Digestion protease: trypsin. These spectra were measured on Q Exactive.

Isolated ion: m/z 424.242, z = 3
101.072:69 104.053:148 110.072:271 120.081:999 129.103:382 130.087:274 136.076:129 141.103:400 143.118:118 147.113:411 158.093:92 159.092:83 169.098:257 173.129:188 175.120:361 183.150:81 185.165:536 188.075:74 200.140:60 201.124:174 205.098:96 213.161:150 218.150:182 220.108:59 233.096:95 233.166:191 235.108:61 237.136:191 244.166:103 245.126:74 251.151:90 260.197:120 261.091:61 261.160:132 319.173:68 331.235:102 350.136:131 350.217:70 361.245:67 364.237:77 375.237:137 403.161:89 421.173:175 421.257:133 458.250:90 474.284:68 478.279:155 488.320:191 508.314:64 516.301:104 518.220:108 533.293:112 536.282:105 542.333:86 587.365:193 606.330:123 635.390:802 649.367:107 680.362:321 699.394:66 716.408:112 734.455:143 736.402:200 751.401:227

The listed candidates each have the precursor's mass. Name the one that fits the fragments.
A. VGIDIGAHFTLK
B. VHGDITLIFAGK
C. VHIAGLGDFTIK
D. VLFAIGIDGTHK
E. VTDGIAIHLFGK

Selected: C, VHIAGLGDFTIK.

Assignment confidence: 0.99
Peaks accounted for:
110.07  Imm-H
120.08  Imm-F
129.10  y1-H2O
130.09  y1-NH3
147.11  y1
237.14  b2
260.20  y2
350.22  b3
361.25  y3
421.17  internal GDFT
421.26  b4
478.28  b5
508.31  y4
680.36  y6